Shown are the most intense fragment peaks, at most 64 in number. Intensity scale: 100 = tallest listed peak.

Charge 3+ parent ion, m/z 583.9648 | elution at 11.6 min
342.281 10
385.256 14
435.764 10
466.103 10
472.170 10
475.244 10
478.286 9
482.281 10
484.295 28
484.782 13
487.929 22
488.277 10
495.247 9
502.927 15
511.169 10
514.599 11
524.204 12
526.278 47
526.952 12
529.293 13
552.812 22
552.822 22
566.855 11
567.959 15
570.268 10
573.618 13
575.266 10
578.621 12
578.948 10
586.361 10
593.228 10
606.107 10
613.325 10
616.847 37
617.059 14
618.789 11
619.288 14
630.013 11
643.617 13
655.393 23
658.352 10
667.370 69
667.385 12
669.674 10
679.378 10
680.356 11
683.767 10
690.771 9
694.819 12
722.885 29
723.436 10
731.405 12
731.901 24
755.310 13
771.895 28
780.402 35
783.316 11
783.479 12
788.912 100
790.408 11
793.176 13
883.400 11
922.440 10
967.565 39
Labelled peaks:
ion	m/z
y14++	788.91
y12++	667.37
y14+++	526.28
y9+	967.57
y11++	616.85
y14-NH3++	780.40
y13-NH3++	722.89
y9++	484.30
y6+	655.39
y10++	552.82
y3+	385.26
b11++	619.29
y13++	731.41
y7+	783.48
b6+	783.32
y8++	435.76
Plausible peptides: {"(ac)-MDQTQHPSKAAQPLR": "near certain, 99%"}
Modified residues: acetylation on the N-terminus | Monoisotopic mass: 1748.8628 Da | Intensity explained: 46% | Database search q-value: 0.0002

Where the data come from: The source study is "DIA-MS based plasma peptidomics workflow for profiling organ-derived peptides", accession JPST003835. Sample from Mus musculus. Sample details: material: liver; extract: endogenous peptide extract. Undigested sample; no protease applied. Spectrometer: timsTOF HT.